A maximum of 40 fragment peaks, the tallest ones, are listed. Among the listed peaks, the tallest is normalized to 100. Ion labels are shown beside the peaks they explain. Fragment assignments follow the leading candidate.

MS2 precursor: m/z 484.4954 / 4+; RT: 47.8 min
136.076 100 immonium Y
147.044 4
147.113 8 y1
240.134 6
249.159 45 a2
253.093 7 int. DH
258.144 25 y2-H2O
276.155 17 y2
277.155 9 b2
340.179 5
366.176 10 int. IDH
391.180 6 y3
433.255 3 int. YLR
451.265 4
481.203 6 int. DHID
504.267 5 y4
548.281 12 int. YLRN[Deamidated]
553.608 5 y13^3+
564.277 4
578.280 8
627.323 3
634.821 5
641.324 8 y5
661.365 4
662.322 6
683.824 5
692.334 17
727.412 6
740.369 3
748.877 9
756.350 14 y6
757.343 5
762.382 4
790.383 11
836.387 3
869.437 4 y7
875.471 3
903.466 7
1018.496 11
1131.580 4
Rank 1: YLYLRN[Deamidated]NQIDHIDEK
Match probability: 40%
Not ruled out: YLYLRNN[Deamidated]QIDHIDEK - 35%; YLYLRNNQ[Deamidated]IDHIDEK - 15%; YLYLR[Deamidated]NNQIDHIDEK - 5%
From protein: Lumican (LUM, P51884)

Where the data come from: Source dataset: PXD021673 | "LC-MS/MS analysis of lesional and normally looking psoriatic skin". The sample was taken from Homo sapiens. Sample conditions: material: healthy skin; clinical group: healthy volunteer. Enzyme used for proteolysis: trypsin. For these measurements the instrument was Q Exactive and fragmentation was done by HCD.